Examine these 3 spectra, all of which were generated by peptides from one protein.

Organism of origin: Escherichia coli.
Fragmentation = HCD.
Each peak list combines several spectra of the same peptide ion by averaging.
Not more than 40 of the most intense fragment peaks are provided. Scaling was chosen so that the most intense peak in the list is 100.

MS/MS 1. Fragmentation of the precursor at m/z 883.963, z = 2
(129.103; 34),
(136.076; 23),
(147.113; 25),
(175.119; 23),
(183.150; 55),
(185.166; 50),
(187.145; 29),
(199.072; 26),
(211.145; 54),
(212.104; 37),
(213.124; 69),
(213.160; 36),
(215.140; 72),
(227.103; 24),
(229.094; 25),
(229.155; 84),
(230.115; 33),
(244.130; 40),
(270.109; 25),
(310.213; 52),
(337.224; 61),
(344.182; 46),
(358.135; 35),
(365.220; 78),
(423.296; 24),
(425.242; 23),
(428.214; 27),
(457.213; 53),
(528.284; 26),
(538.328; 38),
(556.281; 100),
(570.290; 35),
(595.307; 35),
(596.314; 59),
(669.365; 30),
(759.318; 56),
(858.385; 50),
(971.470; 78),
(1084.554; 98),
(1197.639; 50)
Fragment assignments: y1-H2O (129.103), y1 (147.113), a2 (185.166), b2 (213.160), internal NNE (358.135), y3 (365.220), b5 (570.290), y7 (759.318), y8 (858.385), y9 (971.470), y10 (1084.554), y11 (1197.639)
Best candidate: VLNNEIILVTC(mmts)GSAFK, high

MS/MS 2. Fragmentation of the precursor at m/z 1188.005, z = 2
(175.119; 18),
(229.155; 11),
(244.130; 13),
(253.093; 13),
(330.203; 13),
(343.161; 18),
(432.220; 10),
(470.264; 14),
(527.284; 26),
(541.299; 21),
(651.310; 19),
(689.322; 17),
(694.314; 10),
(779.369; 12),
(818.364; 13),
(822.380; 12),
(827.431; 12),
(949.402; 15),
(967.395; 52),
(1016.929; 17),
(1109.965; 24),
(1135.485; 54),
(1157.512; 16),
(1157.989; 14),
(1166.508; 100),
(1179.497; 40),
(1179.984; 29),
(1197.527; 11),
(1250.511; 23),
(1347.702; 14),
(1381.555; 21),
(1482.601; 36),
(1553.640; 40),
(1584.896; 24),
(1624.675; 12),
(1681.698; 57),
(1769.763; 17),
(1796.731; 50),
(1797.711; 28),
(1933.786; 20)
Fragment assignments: y1 (175.119), internal AAT (244.130), internal HD (253.093), b3 (343.161), y3 (432.220), y5 (689.322), b6 (694.314), y6 (818.364), b8 (822.380), y7 (949.402), y16++ (967.395), y17++ (1016.929), y19++ (1109.965), y8 (1135.485), p-NH3++ (1179.497), p-NH3++ isotope (1179.984), y9 (1250.511), y10 (1381.555), y11 (1482.601), y12 (1553.640), y13 (1624.675), y14 (1681.698), y15 (1796.731), b16-NH3 (1797.711), y16 (1933.786)
Best candidate: (carb)-IGEVHDGAATMDWMEQEQER, high

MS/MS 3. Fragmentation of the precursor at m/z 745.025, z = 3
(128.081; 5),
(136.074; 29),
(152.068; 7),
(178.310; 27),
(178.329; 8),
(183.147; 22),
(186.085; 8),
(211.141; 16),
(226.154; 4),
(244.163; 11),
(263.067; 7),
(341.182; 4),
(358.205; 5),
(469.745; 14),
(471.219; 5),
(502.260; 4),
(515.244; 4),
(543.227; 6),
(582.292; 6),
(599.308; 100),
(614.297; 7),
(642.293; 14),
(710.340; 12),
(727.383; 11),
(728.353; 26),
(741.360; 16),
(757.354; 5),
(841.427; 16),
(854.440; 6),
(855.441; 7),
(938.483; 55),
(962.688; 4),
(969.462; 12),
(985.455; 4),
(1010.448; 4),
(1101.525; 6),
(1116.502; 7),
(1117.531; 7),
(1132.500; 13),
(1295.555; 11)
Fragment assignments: immonium Y (136.074), internal PL-CO (183.147), b2 (186.085), internal PL (211.141), y2-H2O (226.154), y2 (244.163), internal DM(ox) (263.067), y3-NH3 (341.182), y3 (358.205), y9++ (469.745), y5 (502.260), b5 (543.227), y6 (599.308), a6 (614.297), b6 (642.293), y7-H2O (710.340), y7 (728.353), b7 (741.360), y8 (841.427), b8 (854.440), y9 (938.483), b9 (969.462), b10 (1116.502), y10 (1117.531), b11 (1295.555)
Best candidate: GQYGHVVIDM(ox)Y(ox)PLEPGSNPK, high

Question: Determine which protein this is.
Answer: Elongation factor G (fusA, P0A6M8).

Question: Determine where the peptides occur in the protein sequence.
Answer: IGEVHDGAATMDWMEQEQER (40-59), VLNNEIILVTCGSAFK (256-271), GQYGHVVIDMYPLEPGSNPK (513-532).

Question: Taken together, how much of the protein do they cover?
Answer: 56 of the 704 residues, or 8%.